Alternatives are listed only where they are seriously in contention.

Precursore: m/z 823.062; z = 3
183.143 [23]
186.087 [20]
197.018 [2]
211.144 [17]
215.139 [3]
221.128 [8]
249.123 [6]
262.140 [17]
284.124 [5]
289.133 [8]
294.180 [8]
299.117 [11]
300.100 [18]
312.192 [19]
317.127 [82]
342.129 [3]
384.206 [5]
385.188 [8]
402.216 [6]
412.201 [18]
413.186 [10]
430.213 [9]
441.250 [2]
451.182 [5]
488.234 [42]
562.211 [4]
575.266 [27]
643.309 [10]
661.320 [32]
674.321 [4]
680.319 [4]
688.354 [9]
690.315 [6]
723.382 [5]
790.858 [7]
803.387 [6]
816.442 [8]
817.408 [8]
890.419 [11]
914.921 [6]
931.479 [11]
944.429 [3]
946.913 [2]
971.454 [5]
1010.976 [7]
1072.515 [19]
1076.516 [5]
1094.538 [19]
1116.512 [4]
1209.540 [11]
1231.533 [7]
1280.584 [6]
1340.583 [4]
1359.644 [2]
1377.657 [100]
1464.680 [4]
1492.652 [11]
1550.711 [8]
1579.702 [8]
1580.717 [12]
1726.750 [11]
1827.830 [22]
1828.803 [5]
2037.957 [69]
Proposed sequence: QGMLPLTFSDPADYDKLSPEDK
Posterior probability: 99%
Monoisotopic mass: 2466.1625 Da; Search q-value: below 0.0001; From protein: Aconitate hydratase, mitochondrial (SMACR_03518, A0A8S9A201); Taxon: Sordaria macrospora; Precursor neutral mass: 2466.164 Da; Order taken from the database: Q1-G2, P5-L6, P19-E20, D21-K22
Peak identities:
- 186.087: b2
- 211.144: int. LP
- 215.139: int. LT
- 221.128: int. TF-CO
- 249.123: int. TF
- 262.140: y2
- 284.124: int. DPA
- 289.133: a3
- 294.180: int. PLT-H2O
- 299.117: b3-H2O
- 300.100: b3-NH3
- 312.192: int. PLT
- 317.127: b3
- 342.129: int. PED
- 402.216: a4
- 412.201: b4-H2O
- 413.186: b4-NH3
- 430.213: b4
- 451.182: int. TFSD
- 488.234: y4
- 562.211: int. PADYD
- 575.266: y5
- 661.320: int. PLTFSD
- 680.319: y12-H2O^2
- 688.354: y6
- 723.382: b7-H2O
- 816.442: y7
- 890.419: b16^2
- 931.479: y8
- 1010.976: y18-NH3^2
- 1072.515: b10-H2O
- 1076.516: y9-H2O
- 1094.538: y9
- 1209.540: y10
- 1280.584: y11
- 1359.644: y12-H2O
- 1377.657: y12
- 1492.652: y13
- 1579.702: y14
- 1580.717: y14+i
- 1726.750: y15
- 1827.830: y16
- 2037.957: y18

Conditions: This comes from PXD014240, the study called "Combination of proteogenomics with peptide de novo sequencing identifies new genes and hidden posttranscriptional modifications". In terms of species, the sample is from Sordaria macrospora. The sample: strain: R19027 (wild type); genotype: wild type; genome: PRJNA391581; material: mycelium; time: 7 days; medium: BMM liquid medium; method: trypsin digestion, pH 8. Digested with trypsin.